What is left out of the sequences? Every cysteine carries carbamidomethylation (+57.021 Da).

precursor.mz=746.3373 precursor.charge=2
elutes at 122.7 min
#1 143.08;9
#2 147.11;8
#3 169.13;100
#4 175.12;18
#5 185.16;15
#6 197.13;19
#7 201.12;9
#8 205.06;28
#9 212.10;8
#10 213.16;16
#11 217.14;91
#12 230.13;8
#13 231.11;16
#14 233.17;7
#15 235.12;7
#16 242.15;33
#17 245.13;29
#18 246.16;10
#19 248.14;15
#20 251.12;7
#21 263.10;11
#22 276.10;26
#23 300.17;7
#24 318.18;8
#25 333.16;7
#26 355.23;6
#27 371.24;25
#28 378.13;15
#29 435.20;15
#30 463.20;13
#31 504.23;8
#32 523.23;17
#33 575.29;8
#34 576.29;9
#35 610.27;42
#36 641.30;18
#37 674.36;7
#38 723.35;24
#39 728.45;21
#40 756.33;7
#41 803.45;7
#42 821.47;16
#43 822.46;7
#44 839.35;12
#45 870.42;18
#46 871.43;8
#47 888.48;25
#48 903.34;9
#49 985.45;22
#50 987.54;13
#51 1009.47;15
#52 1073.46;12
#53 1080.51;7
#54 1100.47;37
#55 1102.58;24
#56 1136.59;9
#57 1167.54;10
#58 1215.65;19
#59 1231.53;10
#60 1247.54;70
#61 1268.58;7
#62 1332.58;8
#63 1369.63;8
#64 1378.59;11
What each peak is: 217.14 a2, 1247.54 y11, 610.27 y6, 1100.47 y10, 245.13 b2, 723.35 y7, 985.45 y9, 870.42 y8, 523.23 y5, 378.13 int(FN[Deamidated]D), 1378.59 y12, 147.11 y1
Best candidate: LMFN[Deamidated]DFLSSSSDK
Probability: 0.99
Molecular formula: C65H98N14O24S
Monoisotopic mass: 1490.6599 Da
Intensity explained: 34%
Bonds covered: 9 of 12
Protein match: Hydroxymethylglutaryl-CoA synthase, mitochondrial (Hmgcs2, P22791)
Species: Rattus norvegicus

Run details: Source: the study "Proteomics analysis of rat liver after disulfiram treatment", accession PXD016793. The sample is from Rattus norvegicus. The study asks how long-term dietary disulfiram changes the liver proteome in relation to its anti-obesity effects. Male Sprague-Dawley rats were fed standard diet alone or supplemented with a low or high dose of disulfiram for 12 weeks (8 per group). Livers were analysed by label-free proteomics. Sample details: strain: Sprague-Dawley; material: liver; treatment: disulfiram; dose: 100 mg/kg body weight; medium: standard diet; time: 12 weeks. The proteins were cleaved with trypsin. Which instrument and fragmentation? Q Exactive and HCD.